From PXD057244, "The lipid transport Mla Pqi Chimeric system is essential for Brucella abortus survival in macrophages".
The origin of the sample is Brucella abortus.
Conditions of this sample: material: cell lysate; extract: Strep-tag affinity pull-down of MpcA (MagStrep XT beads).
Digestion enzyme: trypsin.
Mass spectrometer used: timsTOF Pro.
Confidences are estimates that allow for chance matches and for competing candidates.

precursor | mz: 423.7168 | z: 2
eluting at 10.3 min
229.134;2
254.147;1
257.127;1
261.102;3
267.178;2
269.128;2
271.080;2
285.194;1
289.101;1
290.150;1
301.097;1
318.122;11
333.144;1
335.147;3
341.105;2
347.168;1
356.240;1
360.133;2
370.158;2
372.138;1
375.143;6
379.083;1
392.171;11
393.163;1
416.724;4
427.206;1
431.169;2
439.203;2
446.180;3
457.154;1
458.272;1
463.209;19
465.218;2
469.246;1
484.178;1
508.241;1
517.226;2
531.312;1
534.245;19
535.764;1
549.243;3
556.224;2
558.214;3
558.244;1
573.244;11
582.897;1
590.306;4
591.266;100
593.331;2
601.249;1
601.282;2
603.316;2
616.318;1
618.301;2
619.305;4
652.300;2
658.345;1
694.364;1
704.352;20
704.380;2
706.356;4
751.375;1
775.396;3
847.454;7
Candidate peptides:
- AALGAAGC[+57.0215]R (prob. 99%)
Precursor error: +1.5 ppm
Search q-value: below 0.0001
Protein match: Riboflavin biosynthesis protein RibD (ribD, Q57DY3)
Location: 268-276
Protein's organism: Brucella abortus
Order not fixed by the main ion series: C8-R9
Marked peaks:
318.12  y2-NH3
335.15  y2
360.13  int AAGC[+57.0215]
375.14  y3-NH3
392.17  y3
446.18  y4-NH3
463.21  y4
534.25  y5
591.27  y6
704.35  y7
775.40  y8